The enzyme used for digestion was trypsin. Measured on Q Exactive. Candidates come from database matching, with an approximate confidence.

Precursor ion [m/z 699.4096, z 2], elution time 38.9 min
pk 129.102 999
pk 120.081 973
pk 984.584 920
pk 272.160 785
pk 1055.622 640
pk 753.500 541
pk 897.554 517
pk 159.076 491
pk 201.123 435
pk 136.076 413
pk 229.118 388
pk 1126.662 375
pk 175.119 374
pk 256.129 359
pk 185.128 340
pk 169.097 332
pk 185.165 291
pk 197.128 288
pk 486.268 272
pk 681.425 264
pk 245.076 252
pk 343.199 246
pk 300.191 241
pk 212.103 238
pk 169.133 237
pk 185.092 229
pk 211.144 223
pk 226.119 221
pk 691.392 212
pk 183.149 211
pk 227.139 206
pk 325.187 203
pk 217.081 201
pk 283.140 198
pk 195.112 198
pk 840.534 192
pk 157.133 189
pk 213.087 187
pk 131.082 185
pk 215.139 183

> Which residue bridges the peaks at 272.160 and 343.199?
A residue mass of 71.037, that of alanine (A), matches the observed gap of 71.039.

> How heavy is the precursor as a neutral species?
A neutral mass of 1396.805 Da follows from (m/z − 1.00728) × 2.

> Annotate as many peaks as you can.
175.12,y1
753.50,y7
840.53,y8
897.55,y9
984.58,y10
1055.62,y11
1126.66,y12
159.08,b2
272.16,b3
343.20,b4
325.19,b4-18
131.08,a2
256.13,int SPA

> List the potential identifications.
SALAASGSPALLLAR - 99%

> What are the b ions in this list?
b2, b3 and b4.

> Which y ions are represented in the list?
y1, y7, y8, y9, y10, y11 and y12.